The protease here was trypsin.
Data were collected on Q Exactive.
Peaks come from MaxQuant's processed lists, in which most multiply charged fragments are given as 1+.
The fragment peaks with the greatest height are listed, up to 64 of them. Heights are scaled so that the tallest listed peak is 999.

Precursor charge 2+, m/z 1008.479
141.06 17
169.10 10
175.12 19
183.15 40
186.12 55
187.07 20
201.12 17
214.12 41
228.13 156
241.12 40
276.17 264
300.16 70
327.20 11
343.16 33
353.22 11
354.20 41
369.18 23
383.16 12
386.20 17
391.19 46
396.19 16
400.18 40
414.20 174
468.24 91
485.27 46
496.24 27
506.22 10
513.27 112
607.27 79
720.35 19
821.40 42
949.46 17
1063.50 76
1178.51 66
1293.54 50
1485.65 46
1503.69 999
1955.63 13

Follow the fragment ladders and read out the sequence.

The precursor's neutral mass is 2014.943 Da, given m/z 1008.479 and charge 2+.

The y ladder begins at 19.018 (water plus a proton) and is read from the C-terminus:
y1 175.12: +156.10 = R
y2 276.17: +101.05 = T
y3 391.19: +115.02 = D
y4 506.22: +115.03 = D
y5 607.27: +101.05 = T
y6 720.35: +113.08 = L/I
y7 821.40: +101.05 = T
y8 949.46: +128.06 = Q
y9 1063.50: +114.04 = N
y? 1503.69: +440.19 = a gap that this step does not resolve
Subtracting the last y ion from MH+: 512.26 = a gap that this step does not resolve

Reading the b ions from the N-terminus, with a proton (1.007) as the start:
b? 187.07: +186.06 = possibly W, or A + D, or E + G
b? 300.16: +113.09 = L/I
b? 414.20: +114.04 = N
b? 513.27: +99.07 = V

Putting the steps together: [186.06 Da]LNV[440.19 Da]NQTLTDDTR. This is not a full sequence. Each L may be isoleucine.

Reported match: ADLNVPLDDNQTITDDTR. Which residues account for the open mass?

The gap of 186.06 is AD, calculated 186.064.
The gap of 440.19 is PLDD, calculated 440.191.
Peptide mass: 2014.944 Da (calculated).

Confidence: secure
Fragment assignments:
1503.69 y13
276.17 y2
414.20 b4
228.13 int LN
513.27 b5
607.27 y5
1063.50 y9
300.16 b3
186.12 int NV-CO
485.27 a5
391.19 y3
821.40 y7
214.12 int NV
343.16 int DLN
496.24 b5-NH3
187.07 b2
720.35 y6
175.12 y1
949.46 y8
386.20 a4
396.19 b4-H2O
327.20 int LNV
506.22 y4